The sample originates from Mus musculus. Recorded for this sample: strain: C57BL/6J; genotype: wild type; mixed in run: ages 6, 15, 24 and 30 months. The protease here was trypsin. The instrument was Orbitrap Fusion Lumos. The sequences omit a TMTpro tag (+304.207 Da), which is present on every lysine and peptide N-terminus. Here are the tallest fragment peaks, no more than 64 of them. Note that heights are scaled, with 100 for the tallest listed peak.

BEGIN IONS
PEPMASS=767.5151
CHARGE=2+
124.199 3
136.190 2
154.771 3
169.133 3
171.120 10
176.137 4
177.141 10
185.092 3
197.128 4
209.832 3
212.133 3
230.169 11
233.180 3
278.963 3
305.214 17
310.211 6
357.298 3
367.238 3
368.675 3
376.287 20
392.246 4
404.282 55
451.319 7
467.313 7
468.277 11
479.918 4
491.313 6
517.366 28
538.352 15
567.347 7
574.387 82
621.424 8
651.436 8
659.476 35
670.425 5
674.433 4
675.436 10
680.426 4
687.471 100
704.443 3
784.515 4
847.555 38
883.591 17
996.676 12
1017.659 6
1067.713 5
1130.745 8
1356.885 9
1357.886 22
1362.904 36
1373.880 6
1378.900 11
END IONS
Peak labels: -
Leading candidate: none found
Observed mass: 1533.016 Da